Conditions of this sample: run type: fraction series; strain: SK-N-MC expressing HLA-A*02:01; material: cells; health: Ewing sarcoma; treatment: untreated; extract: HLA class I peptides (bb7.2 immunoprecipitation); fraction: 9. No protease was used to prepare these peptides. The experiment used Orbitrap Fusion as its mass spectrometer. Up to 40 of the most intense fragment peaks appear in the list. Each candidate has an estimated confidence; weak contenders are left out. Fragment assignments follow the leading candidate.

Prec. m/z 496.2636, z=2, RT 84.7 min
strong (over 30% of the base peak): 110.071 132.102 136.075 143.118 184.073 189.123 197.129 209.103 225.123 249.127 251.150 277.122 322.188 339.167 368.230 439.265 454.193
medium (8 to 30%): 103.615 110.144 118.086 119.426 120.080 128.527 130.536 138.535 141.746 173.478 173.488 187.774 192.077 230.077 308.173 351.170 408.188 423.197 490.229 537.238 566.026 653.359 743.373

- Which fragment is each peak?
  m/z 118.086: y1
m/z 368.230: y3
m/z 439.265: y4
m/z 653.359: y6
m/z 225.123: b2
m/z 339.167: b3
m/z 454.193: b4
m/z 197.129: a2
m/z 308.173: int. VAH
m/z 322.188: int. AHL
m/z 423.197: int. DVAH
m/z 110.071: Imm-H

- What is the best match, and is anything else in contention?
    [Gln->pyro-Glu]-QLNDVAHLV - almost certain